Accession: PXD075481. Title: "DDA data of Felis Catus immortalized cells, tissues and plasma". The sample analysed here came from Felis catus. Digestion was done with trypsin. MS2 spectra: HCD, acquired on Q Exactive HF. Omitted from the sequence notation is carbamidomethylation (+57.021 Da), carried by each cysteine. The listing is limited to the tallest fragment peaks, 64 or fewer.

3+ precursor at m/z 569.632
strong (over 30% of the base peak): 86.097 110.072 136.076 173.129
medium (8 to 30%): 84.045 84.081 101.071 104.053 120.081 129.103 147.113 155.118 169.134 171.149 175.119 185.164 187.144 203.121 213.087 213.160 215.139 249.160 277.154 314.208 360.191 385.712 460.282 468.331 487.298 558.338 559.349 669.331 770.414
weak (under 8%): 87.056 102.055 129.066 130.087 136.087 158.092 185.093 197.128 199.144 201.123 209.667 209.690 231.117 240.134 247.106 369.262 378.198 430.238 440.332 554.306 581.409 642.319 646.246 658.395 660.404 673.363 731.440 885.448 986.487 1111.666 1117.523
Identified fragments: 86.10: immonium L/I, 136.08: immonium Y, 129.10: y1-18, 770.41: y7, 215.14: internal TL, 249.16: a2, 558.34: y5, 84.08: immonium K-17, 187.14: internal TL-28, 185.16: internal LV-28, 104.05: immonium M, 147.11: y1, 360.19: b3-18, 487.30: y4, 314.21: internal TLV, 385.71: y7(2+), 203.12: internal VM-28, 213.09: internal DP, 277.15: b2, 213.16: internal LV, 231.12: internal VM, 130.09: y1-17, 673.36: y6, 986.49: y9, 185.09: internal PS, 197.13: internal TL-18, 1117.52: y10, 885.45: y8, 378.20: b3
Interpretation: LYTLVMTDPDAPSRK
P(correct): 0.99
Modified residues: none
Elemental formula: C75H123N19O24S
Intensity explained: 61%
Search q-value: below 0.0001
Neutral mass: 1705.874 Da